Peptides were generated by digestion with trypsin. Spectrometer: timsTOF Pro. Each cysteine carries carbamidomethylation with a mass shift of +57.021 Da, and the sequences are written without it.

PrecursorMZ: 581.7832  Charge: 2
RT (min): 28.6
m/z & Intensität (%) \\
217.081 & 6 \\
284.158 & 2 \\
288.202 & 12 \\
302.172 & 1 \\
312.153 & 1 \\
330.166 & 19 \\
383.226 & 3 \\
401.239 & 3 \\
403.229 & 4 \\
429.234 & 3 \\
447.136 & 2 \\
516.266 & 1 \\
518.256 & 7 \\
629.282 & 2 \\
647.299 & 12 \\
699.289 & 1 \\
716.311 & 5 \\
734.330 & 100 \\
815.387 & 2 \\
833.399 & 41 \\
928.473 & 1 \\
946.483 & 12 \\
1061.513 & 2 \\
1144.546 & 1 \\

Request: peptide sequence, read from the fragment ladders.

For the precursor at m/z 581.7832 in charge state 2+, the neutral mass is 1161.552 Da.

y series, C-terminal residue first, counted from water plus a proton (19.018):
y2 288.202: +269.184 = a gap consistent with L/I + R
y3 403.229: +115.027 = D
y4 518.256: +115.027 = D
y5 647.299: +129.043 = E
y6 734.330: +87.031 = S
y7 833.399: +99.069 = V
y8 946.483: +113.084 = L/I
y9 1061.513: +115.030 = D
From: last y ion; to: whole peptide (MH+); difference: 101.05 = T

Series: b; read from: N-terminus; start: a proton (1.007):
b2 217.081: +216.074 = a gap consistent with D + T, or E + S
b3 330.166: +113.085 = L/I
b4 429.234: +99.068 = V
b5 516.266: +87.032 = S

So far the sequence reads TDLVSEDD[269.184], with masses in place of the unread parts. Each L may be isoleucine.

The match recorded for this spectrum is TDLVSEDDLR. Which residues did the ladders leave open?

- LR: calculated 269.185, observed 269.184
Peptide mass: 1161.551 Da (calculated).

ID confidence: very strong, 99%
Fragment ions:
- y6, 734.330
- y7, 833.399
- b3, 330.166
- y2, 288.202
- y8, 946.483
- y5, 647.299
- y4, 518.256
- b2, 217.081
- y3, 403.229
- a4, 401.239
- b4, 429.234
- y9, 1061.513
- y7-H2O, 815.387
- internal SEDD, 447.136
- y5-H2O, 629.282
- b3-H2O, 312.153
- b5, 516.266
- y8-H2O, 928.473
- a3, 302.172